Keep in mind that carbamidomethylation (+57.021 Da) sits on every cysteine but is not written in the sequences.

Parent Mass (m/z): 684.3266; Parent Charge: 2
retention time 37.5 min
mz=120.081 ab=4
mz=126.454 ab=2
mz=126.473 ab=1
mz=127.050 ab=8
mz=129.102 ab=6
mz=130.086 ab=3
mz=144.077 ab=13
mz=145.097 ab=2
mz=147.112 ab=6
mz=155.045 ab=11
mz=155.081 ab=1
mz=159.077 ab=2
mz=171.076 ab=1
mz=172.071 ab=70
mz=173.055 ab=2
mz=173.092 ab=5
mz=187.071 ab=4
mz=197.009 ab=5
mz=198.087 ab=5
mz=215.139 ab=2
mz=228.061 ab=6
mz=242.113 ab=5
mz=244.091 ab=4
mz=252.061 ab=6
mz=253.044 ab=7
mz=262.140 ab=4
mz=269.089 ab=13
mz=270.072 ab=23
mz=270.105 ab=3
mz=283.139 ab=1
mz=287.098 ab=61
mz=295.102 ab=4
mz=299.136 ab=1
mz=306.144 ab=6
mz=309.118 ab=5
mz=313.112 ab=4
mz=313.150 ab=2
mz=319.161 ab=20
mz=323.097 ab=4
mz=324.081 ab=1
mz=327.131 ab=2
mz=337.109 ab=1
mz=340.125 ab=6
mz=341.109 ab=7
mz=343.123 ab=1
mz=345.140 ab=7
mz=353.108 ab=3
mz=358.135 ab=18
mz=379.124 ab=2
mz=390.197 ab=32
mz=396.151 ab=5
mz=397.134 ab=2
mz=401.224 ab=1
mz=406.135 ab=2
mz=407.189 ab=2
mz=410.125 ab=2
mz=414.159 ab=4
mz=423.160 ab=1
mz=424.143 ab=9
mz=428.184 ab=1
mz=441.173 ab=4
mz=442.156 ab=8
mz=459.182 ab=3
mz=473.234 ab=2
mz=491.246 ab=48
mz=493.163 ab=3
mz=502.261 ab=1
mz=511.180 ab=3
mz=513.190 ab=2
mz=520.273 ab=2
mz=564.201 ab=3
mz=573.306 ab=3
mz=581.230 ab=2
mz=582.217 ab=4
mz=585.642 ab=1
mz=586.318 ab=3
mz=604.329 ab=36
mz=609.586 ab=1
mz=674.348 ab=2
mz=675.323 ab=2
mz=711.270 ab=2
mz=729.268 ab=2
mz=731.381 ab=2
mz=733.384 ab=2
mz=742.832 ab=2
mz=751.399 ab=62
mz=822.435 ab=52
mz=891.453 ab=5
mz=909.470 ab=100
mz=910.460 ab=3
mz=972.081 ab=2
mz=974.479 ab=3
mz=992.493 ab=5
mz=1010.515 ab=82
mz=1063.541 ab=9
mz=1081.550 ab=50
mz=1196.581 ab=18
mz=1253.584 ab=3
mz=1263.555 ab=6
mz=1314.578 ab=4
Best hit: NGDATSAFLTAGDK
Estimated probability: 99%
Modified residues: none
Chemical formula: C57H90N16O23
Calculated monoisotopic mass: 1366.6365 Da
Mass error: +1.6 ppm
Cleavages seen: 12 of 13
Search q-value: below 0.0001
From protein: Vps41 beta-propeller domain-containing protein (SMACR_07507, A0A8S8ZB61)
Position in protein: 114-127
Species: Sordaria macrospora
Residues the ladder does not order: N1-G2
Fragment annotation:
m/z 147.112: y1
m/z 262.140: y2
m/z 319.161: y3
m/z 390.197: y4
m/z 491.246: y5
m/z 604.329: y6
m/z 751.399: y7
m/z 822.435: y8
m/z 909.470: y9
m/z 1010.515: y10
m/z 1081.550: y11
m/z 1196.581: y12
m/z 172.071: b2
m/z 287.098: b3
m/z 358.135: b4
m/z 459.182: b5
m/z 129.102: y1-H2O
m/z 130.086: y1-NH3
m/z 473.234: y5-H2O
m/z 586.318: y6-H2O
m/z 733.384: y7-H2O
m/z 891.453: y9-H2O
m/z 1063.541: y11-H2O
m/z 155.045: b2-NH3
m/z 269.089: b3-H2O
m/z 270.072: b3-NH3
m/z 340.125: b4-H2O
m/z 341.109: b4-NH3
m/z 441.173: b5-H2O
m/z 442.156: b5-NH3
m/z 144.077: a2
m/z 675.323: precursor-H2O++
m/z 145.097: internal AT-CO
m/z 155.081: internal AT-H2O
m/z 159.077: internal SA
m/z 173.055: internal GD
m/z 173.092: internal AT
m/z 187.071: internal DA
m/z 215.139: internal LT
m/z 244.091: internal GDA
m/z 306.144: internal SAF
m/z 345.140: internal GDAT
m/z 407.189: internal TSAF
m/z 120.081: Imm-F

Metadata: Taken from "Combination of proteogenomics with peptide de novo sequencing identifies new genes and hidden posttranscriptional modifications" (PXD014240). This one is from Sordaria macrospora. Sample conditions: strain: R19027 (wild type); genotype: wild type; genome: PRJNA391581; material: mycelium; time: 7 days; medium: BMM liquid medium; method: trypsin digestion, pH 8. Proteolytic enzyme: trypsin.